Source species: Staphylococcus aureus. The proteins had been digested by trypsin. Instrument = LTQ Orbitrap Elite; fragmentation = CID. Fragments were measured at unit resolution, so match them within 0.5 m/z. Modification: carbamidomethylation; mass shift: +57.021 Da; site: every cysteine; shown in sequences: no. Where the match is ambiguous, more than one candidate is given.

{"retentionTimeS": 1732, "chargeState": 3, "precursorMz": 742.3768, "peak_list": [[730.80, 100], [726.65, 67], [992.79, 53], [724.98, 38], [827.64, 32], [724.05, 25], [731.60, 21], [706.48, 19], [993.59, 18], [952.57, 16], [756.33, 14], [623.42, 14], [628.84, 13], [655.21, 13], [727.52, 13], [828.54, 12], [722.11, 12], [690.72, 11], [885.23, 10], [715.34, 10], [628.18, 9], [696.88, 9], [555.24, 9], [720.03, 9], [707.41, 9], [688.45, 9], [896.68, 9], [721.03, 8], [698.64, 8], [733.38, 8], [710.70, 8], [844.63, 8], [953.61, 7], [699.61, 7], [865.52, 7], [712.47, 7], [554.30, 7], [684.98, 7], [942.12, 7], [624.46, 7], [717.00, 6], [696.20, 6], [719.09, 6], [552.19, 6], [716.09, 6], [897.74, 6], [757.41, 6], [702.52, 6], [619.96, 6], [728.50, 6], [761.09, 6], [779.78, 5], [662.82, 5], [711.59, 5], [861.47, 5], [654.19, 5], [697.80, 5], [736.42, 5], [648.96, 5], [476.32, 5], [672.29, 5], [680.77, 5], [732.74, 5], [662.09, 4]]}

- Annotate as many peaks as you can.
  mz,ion
476.32,y(4)
623.42,y(5) +F
865.52,y(7) +EI
952.57,y(8) +S
726.65,y(12)++
827.64,y(14)++ +SD
885.23,y(15)++ +D
942.12,y(16)++ +N
992.79,y(17)++ +T
554.30,b(5)-H2O
555.24,b(5)-NH3
756.33,b(7)-H2O
624.46,y(5) M+1
757.41,b(7)-H2O M+1
953.61,y(8) M+1

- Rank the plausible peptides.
  QLTNDSDNRTKSEIFSLTR
Reliability: 99%

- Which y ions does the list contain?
  y4, y5, y7, y8, y12, y14, y15, y16 and y17.

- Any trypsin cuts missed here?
  2, C-terminal to R9 and K11.

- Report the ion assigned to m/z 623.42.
  Ion: y(5). m/z: 623.42. Corresponds to the last 5 residues (FSLTR), charge 1+.

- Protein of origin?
  Uncharacterized leukocidin-like protein 1 (SAV2004, Q99SN8), residues 214 to 232.